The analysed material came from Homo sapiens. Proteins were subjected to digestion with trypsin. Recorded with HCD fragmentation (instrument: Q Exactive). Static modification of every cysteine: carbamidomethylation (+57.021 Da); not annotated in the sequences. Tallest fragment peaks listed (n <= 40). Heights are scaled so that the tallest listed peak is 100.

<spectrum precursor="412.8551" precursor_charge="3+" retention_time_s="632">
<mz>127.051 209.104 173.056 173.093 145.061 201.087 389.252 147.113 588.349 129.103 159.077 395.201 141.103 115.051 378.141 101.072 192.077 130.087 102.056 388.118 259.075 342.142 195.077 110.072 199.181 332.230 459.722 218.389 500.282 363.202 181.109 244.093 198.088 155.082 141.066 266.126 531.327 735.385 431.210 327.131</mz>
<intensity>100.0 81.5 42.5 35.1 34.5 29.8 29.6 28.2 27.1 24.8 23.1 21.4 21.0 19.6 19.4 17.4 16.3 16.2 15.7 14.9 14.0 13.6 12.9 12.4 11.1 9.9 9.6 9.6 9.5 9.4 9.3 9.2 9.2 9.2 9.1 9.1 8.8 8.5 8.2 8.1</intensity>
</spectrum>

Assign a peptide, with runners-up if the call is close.
GDAEEM[+15.9949]AQK[+114.0429]K
Estimated probability: 99%
Close rivals: none in contention

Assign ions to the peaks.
{"b2+": 173.056, "a2+": 145.061, "y2+": 389.252, "y1+": 147.113, "y4+": 588.349, "y1-H2O+": 129.103, "imm(Q)": 101.072, "y1-NH3+": 130.087, "imm(E)": 102.056, "y3-NH3+": 500.282, "b3+": 244.093, "y5+": 735.385}

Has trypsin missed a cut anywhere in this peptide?
The peptide contains none.

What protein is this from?
Band 4.1-like protein 2 (EPB41L2, O43491), residues 127 to 136.

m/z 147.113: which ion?
m/z 147.113: y1+, the last residue (K), charge 1+.